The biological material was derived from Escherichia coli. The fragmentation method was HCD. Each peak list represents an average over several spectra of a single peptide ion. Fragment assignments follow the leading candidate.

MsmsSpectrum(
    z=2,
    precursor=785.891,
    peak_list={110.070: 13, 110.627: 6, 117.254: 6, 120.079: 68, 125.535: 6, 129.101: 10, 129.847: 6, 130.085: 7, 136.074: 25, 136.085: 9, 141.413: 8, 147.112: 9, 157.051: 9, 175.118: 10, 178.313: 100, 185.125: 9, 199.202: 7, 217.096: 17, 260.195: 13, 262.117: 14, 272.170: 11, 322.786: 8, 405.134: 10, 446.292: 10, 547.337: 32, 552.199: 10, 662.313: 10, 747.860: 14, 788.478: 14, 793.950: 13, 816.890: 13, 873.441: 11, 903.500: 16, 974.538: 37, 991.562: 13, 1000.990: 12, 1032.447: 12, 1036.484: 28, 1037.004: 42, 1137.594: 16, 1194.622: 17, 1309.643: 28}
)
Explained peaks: 147.112 [y1]; 260.195 [y2]; 446.292 [y4]; 547.337 [y5]; 788.478 [y7]; 903.500 [y8]; 974.538 [y9]; 1137.594 [y10]; 1194.622 [y11]; 1309.643 [y12]; 262.117 [b2]; 129.101 [y1-H2O]; 130.085 [y1-NH3]; 120.079 [F immonium]; 136.074 [Y immonium]
Suggested sequence: FNN(+0.98)GYADQITSVLK
Probability: 99%
Chemical formula: C70H107N17O24
Matched intensity: 44%
Bond coverage: 10 of 13
Order taken from the database: F1-N2, Q8-I9, S11-V12